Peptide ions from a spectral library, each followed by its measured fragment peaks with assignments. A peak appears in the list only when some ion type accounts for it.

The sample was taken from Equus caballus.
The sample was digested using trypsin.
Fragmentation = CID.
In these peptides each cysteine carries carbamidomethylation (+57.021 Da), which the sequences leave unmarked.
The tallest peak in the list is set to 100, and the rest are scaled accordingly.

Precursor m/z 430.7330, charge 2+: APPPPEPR
70.064 88 immonium P
141.102 40 a2
158.091 12 y1-NH3
169.099 83 b2
266.152 7 b3
272.173 33 y2
346.686 100 y6^2
395.214 36 y7^2
421.208 21 internal-PPPE
421.733 22 precursor-H2O^2
498.264 16 y4
595.321 30 y5
692.374 85 y6
Estimated probability: 98%

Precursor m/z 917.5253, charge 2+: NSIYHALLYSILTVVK
72.080 46 immonium V
129.100 21 y1-H2O
130.087 25 y1-NH3
202.080 40 b2
246.176 87 y2
315.166 100 b3
538.275 42 b9^2
587.288 24 a5
615.284 25 b5
686.319 46 b6
760.449 49 y13^2
799.407 48 b7
908.536 28 precursor-H2O^2
922.557 25 y8
1148.702 35 y10
Estimated probability: 99%

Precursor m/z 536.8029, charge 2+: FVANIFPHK
86.095 25 immonium L/I
110.070 25 immonium H
120.082 100 immonium F
147.111 14 y1
219.147 51 a2
247.141 19 b2
300.167 20 b3-H2O
432.221 36 b4
528.294 12 y4
641.379 25 y5
692.362 16 b6
738.384 13 y6-NH3
826.451 71 y7
Estimated probability: 95%

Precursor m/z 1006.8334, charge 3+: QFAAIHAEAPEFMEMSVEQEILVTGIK
86.095 21 immonium L/I
101.072 20 a1
104.052 64 immonium M
120.081 61 immonium F
147.113 40 y1
261.089 39 internal-ME
316.148 13 internal-SVE
317.217 41 y3
418.263 100 y4
517.329 30 y5
531.289 13 b5
630.416 51 y6
634.249 20 internal-PEFME
722.331 32 b13^2
743.499 33 y7
777.853 14 b14-H2O^2
778.350 15 b14-NH3^2
786.858 72 b14^2
852.376 18 b15^2
872.544 19 y8
886.885 25 b16-H2O^2
895.894 20 b16^2
936.427 13 b17-H2O^2
936.915 15 b17-NH3^2
939.468 29 b9
1000.599 31 y9
1129.641 55 y10
1228.714 17 y11
1315.736 32 y12
Estimated probability: 99%